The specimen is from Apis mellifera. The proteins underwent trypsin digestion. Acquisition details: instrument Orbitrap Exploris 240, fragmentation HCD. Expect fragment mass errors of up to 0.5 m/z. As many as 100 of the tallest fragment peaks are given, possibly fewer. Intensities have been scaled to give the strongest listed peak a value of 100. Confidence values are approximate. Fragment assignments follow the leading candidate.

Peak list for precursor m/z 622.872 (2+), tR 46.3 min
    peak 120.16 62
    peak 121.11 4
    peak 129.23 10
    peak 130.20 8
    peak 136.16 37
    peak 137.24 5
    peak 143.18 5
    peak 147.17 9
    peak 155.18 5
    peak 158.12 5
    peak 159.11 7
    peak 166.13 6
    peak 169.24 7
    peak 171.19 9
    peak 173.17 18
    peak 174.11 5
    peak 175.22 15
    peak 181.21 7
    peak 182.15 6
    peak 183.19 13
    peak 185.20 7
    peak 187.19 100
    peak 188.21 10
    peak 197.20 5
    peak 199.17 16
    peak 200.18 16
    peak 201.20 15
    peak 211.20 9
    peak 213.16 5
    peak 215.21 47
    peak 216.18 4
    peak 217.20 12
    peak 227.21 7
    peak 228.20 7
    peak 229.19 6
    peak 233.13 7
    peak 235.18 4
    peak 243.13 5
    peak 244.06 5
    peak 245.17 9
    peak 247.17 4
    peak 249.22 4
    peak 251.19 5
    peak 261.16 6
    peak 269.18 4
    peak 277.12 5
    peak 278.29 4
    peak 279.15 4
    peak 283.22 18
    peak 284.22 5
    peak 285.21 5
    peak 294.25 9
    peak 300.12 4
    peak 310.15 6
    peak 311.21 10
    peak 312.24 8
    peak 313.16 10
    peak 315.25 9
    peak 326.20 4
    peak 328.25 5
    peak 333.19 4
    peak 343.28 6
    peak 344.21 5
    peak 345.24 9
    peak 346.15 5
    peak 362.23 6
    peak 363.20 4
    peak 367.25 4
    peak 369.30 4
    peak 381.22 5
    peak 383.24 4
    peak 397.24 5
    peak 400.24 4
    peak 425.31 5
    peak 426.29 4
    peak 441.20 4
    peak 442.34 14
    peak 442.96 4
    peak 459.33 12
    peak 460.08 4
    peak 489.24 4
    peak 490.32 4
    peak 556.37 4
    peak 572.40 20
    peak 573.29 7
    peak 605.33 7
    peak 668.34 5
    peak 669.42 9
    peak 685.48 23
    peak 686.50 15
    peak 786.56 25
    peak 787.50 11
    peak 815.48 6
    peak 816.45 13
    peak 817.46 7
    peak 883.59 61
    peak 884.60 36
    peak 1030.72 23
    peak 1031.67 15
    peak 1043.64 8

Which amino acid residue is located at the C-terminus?
R, that is, arginine.

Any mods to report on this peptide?
Nope.

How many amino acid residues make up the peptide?
It has 11 residues.

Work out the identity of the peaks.
y1 (175.22), y3 (345.24), y5 (572.40), y6 (685.48), y8 (883.59), y9 (1030.72), b2 (215.21), b3 (362.23), y1-NH3 (158.12), y3-NH3 (328.25), b2-H2O (197.20), a2 (187.19), b4 or y4 (459.33), y7 or b7 (786.56), immonium F (120.16), y5 13C (573.29), y8 13C (884.60), y9 13C (1031.67)

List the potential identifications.
TIFPTLINGIR (prob. 99%)

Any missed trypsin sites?
No.